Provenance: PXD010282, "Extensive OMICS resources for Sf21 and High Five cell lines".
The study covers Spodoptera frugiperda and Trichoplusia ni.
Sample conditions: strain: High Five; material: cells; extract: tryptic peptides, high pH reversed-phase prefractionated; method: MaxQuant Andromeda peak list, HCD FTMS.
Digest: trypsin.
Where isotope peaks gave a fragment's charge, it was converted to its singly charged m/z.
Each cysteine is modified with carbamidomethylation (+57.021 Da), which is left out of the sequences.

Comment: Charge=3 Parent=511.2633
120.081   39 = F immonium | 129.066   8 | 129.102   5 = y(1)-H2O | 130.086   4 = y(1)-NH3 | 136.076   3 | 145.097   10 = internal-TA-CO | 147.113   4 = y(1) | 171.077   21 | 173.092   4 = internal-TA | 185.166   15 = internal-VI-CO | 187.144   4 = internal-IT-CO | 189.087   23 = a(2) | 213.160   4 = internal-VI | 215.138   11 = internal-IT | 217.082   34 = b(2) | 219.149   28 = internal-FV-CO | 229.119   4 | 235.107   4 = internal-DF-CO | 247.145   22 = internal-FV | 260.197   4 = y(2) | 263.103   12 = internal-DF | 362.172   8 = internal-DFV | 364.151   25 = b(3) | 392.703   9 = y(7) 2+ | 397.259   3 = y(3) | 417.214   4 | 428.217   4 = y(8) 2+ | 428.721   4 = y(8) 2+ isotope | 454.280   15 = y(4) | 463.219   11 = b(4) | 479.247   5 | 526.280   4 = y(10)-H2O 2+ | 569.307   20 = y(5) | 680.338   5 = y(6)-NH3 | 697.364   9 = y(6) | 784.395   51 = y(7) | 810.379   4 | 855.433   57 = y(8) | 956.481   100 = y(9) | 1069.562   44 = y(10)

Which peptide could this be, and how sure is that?
- TDFVITASQDGHLK: firm, 99%

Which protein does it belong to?
peptidylprolyl isomerase (LOC118265865, A0A2H1V350, Spodoptera frugiperda), residues 75 to 88; the same sequence is also encoded elsewhere (other genes: 1).

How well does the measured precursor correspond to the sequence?
Using the theoretical m/z of 511.2632, one obtains an error of +0.2 ppm.

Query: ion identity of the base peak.
It is y(9) at m/z 956.481: the last 9 residues (TASQDGHLK), charge 1+.

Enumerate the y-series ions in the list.
y1, y2, y3, y4, y5, y6, y7, y8, y9 and y10.